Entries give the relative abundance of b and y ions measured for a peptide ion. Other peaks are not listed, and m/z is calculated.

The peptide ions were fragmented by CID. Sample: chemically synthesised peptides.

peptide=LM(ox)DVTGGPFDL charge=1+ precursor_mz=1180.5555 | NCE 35
475.222	3	b4
491.250	19	y4
548.271	21	y5
576.270	6	b5
605.293	26	y6
633.291	2	b6
690.313	19	b7
706.341	67	y7
787.365	3	b8
805.409	15	y8
920.436	10	y9
934.434	27	b9
1049.461	100	b10
1067.471	11	y10

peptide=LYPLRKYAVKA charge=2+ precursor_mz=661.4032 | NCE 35
218.150	4	y2
277.155	3	b2
317.218	2	y3
388.255	2	y4
487.292	2	b4
523.329	54	y9++
551.319	2	y5
552.832	3	b9++
604.861	8	y10++
616.879	100	b10++
643.393	31	b5
679.414	1	y6
771.488	4	b6
835.515	2	y7
934.551	4	b7
1005.588	7	b8
1045.652	15	y9
1104.656	24	b9

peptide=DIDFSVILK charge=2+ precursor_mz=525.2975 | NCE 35
229.118	23	b2
260.197	3	y2
344.145	7	b3
373.281	3	y3
472.349	3	y4
491.214	5	b4
559.381	9	y5
578.246	1	b5
677.314	1	b6
706.450	13	y6
790.398	3	b7
821.477	100	y7
903.482	4	b8

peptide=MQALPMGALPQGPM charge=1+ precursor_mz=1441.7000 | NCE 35
529.244	43	y5
541.280	3	b5
642.328	13	y6
672.321	1	b6
729.342	8	b7
770.387	5	y8
800.379	16	b8
913.463	87	b9
998.480	100	y10
1010.516	3	b10
1111.564	14	y11
1138.575	22	b11
1182.601	7	y12
1195.596	28	b12
1292.649	9	b13
1310.660	2	y13

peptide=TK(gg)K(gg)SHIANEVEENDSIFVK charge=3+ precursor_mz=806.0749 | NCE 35
246.181	3	y2
253.670	2	y4++
297.186	1	y5++
344.193	10	b2
354.700	3	y6++
393.250	14	y3
405.714	4	b5++
411.721	3	y7++
462.257	10	b6++
476.243	2	y8++
497.775	23	b7++
506.334	5	y4
540.764	2	y9++
554.797	16	b8++
586.331	9	b3
590.298	4	y10++
593.366	24	y5
619.318	55	b9++
654.820	13	y11++
668.852	100	b10++
673.363	10	b4
708.393	23	y6
711.841	12	y12++
733.373	44	b11++
747.360	11	y13++
797.895	15	b12++
810.422	3	b5
822.436	19	y7
854.916	10	b13++
872.431	10	y15++
912.430	16	b14++
915.947	10	y16++
923.506	10	b6
951.478	33	y8
955.946	7	b15++
994.543	24	b7
1012.488	33	b16++
1037.016	44	y17++
1080.521	72	y9
1086.022	24	b17++
1108.586	5	b8
1135.556	18	b18++
1158.085	3	y18++
1179.589	27	y10
1237.628	3	b9
1308.632	6	y11
1336.697	3	b10
1422.675	9	y12
1465.739	3	b11
1493.712	5	y13

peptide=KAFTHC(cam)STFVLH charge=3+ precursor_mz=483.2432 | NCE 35
156.077	36	y1
269.161	13	y2
293.161	14	b5++
347.208	1	b3
368.229	7	y3
373.176	20	b6++
416.692	14	b7++
432.208	29	y7++
448.255	3	b4
467.216	10	b8++
500.737	12	y8++
515.298	19	y4
540.750	16	b9++
551.261	15	y9++
585.314	27	b5
590.284	33	b10++
616.345	24	y5
624.795	35	y10++
646.826	36	b11++
660.314	100	y11++
703.377	34	y6
863.408	16	y7
1179.562	1	b10

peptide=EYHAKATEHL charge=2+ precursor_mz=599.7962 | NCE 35
269.161	11	y2
350.674	1	b6++
398.203	2	y3
401.198	1	b7++
430.172	15	b3
453.743	63	y8++
465.719	3	b8++
499.251	9	y4
501.209	13	b4
534.249	100	b9++
535.275	58	y9++
570.288	22	y5
629.304	8	b5
698.383	22	y6
700.341	6	b6
769.420	30	y7
801.389	3	b7
906.479	6	y8
930.432	18	b8
1067.490	3	b9

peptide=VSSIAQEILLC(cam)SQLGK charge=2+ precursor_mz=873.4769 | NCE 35
317.218	7	y3
387.224	2	b4
445.277	4	y4
459.758	1	y8++
532.309	30	y5
580.821	13	y10++
586.320	13	b6
644.850	2	y11++
680.369	2	y12++
692.340	39	y6
715.362	4	b7
736.911	2	y13++
780.427	14	y14++
805.424	100	y7
823.943	5	y15++
828.446	16	b8
918.508	30	y8
941.530	9	b9
1031.592	16	y9
1054.614	16	b10
1160.634	18	y10
1214.645	15	b11
1288.693	12	y11
1301.677	5	b12
1359.730	10	y12
1429.736	5	b13
1542.820	8	b14
1599.841	3	b15

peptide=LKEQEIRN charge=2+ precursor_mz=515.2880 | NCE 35
242.186	26	b2
289.162	15	y2
371.229	18	b3
402.246	31	y3
449.261	47	b7++
458.746	74	y7++
499.287	2	b4
531.289	10	y4
628.330	15	b5
659.347	32	y5
741.414	8	b6
788.390	100	y6
897.515	2	b7

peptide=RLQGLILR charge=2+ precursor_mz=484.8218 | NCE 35
175.119	100	y1
228.140	17	b4++
288.203	25	y2
398.251	25	b3
401.287	17	y3
406.771	17	y7++
455.272	25	b4
514.371	17	y4
568.357	33	b5
571.393	42	y5
681.441	75	b6
699.451	25	y6
794.525	83	b7
812.535	42	y7

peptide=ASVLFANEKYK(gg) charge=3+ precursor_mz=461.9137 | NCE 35
159.076	10	b2
212.613	4	y2++
258.145	9	b3
261.156	17	y1
276.661	5	y3++
341.182	10	y4++
371.229	79	b4
398.203	11	y5++
424.219	44	y2
433.722	35	y6++
480.761	3	b9++
507.256	50	y7++
518.297	20	b5
552.314	20	y3
562.293	10	b10++
563.798	73	y8++
589.334	9	b6
613.332	100	y9++
656.848	33	y10++
681.357	9	y4
703.377	2	b7
795.400	3	y5
866.437	4	y6
1013.505	2	y7